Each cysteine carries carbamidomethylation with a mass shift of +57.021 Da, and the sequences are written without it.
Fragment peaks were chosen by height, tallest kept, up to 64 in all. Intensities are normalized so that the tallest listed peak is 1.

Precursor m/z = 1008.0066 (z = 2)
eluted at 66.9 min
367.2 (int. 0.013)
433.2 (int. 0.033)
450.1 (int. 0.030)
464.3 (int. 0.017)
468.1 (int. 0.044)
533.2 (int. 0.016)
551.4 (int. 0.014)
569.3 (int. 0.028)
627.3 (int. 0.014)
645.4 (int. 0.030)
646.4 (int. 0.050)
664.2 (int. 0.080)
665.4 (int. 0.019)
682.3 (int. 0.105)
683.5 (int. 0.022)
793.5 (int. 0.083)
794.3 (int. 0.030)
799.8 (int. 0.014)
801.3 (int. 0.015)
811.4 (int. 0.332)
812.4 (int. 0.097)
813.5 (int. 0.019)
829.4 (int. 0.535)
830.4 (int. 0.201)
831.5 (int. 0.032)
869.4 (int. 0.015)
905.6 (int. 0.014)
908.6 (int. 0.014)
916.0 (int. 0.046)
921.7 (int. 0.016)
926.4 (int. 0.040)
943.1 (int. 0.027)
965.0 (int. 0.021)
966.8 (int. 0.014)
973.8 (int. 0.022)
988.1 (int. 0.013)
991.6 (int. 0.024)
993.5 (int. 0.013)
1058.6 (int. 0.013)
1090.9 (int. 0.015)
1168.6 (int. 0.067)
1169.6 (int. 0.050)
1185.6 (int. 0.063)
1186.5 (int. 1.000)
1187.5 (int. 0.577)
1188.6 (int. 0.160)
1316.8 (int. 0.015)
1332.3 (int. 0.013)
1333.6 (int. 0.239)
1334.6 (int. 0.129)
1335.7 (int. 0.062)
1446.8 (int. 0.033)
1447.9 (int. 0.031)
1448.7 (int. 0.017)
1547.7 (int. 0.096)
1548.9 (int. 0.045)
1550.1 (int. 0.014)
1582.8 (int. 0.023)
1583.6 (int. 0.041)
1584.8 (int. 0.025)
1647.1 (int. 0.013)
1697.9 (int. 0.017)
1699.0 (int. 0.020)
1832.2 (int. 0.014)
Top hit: (carb)-TNRVMALPDEQATLDLGK [30%]; or PIFGLTSNYKGM(ox)TREER [25%]
More than one peptide fits the precursor and some of the fragments.
Fragment ions (first sequence): 645.4 = b5; 646.4 = y6; 811.4 = b7-H2O; 829.4 = b7; 830.4 = b7 isotope; 926.4 = b8; 1168.6 = y11-H2O; 1169.6 = y11-H2O isotope; 1186.5 = y11; 1187.5 = y11 isotope; 1582.8 = y15-H2O

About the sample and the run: The sample was digested using trypsin. Instrument used: Orbitrap Exploris 480. Fragmentation used: CID. Expect fragment mass errors of up to 0.5 m/z.